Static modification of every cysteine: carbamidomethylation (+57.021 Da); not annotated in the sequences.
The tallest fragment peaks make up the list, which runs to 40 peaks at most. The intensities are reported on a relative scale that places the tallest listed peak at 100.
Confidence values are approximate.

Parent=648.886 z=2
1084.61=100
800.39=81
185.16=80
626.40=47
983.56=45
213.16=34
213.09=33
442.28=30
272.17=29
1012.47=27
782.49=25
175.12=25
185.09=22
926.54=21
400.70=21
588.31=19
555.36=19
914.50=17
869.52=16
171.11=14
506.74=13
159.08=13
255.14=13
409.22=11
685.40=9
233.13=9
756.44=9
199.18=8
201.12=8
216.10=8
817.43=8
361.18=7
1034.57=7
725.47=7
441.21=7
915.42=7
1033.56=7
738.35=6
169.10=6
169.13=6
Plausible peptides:
* LVTGGSGVALGLPR, near certain
Modifications: none
Monoisotopic mass: 1295.7561 Da
Share of listed intensity explained: 61%
Bonds covered: 11 of 13
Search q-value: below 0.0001
Source protein: 3-oxo-tetronate kinase (SPO2561, Q5LQD1)
Fragment assignments: 159.08: int(TG); 171.11: int(VA); 175.12: y1; 185.16: a2; 201.12: int(VT); 213.16: b2; 216.10: int(TGG); 255.14: y2-17; 272.17: y2; 442.28: y4; 555.36: y5; 626.40: y6; 725.47: y7; 782.49: y8; 869.52: y9; 926.54: y10; 983.56: y11; 1084.61: y12

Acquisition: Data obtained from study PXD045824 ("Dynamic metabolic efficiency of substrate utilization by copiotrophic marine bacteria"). Organisms in this study: Alteromonas macleodii and Ruegeria pomeroyi DSS-3. The sample: strain: DSS-3; material: cells; medium: acetate. Proteins were digested with trypsin. Data were collected on Orbitrap Fusion.